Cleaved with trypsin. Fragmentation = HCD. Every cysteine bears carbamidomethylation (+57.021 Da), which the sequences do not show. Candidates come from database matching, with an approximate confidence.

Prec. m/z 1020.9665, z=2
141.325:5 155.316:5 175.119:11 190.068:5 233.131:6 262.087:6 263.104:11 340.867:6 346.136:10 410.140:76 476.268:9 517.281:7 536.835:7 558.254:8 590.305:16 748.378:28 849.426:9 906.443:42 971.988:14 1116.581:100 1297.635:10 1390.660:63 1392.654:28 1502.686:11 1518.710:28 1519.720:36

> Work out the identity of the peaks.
{"175.12": "y1", "476.27": "y4", "590.31": "y6", "748.38": "y8", "849.43": "y9", "906.44": "y10", "1116.58": "y12", "1390.66": "y15", "1518.71": "y16", "263.10": "b2", "410.14": "b3", "1519.72": "y16 13C"}

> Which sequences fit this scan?
#1 DFM[+15.9949]IQGGCPLGTGTGGPGFR (firm, 99%)

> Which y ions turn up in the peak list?
y1, y4, y6, y8, y9, y10, y12, y15 and y16.

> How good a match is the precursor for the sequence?
We calculate m/z 1020.9669, so the error is -0.4 ppm.

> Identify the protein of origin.
Peptidyl-prolyl cis-trans isomerase (B9G79_17425, A0A1Z3NCP2, Bdellovibrio bacteriovorus), residues 106 to 125.

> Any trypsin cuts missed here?
No, none.